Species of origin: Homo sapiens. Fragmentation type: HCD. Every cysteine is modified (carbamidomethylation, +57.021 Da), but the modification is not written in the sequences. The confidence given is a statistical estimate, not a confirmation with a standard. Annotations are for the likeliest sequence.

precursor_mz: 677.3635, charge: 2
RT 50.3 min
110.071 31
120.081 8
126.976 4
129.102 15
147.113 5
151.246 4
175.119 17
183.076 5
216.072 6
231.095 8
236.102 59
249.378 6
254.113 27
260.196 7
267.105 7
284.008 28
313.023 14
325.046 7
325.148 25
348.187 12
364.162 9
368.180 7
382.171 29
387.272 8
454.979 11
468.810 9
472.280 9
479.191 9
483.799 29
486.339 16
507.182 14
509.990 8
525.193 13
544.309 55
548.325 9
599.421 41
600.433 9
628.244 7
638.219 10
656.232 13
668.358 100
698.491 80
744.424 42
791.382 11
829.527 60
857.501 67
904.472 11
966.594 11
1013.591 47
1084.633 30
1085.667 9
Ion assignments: y1 175.12; y3 387.27; y4 486.34; y5 599.42; y6 698.49; y7 829.53; y8 966.59; y8²⁺ 483.80; y9²⁺ 548.33; b4 525.19; b5 656.23; b4-H2O 507.18; b5-H2O 638.22; a2 231.10; precursor-H2O²⁺ 668.36; H immonium 110.07
Candidate peptides: {"EEEHMVIVIVR": "99%"}
Mods: none
Precursor error: +0.2 ppm
Explained intensity: 43%
Backbone bonds with an ion: 8 of 10
Species: Homo sapiens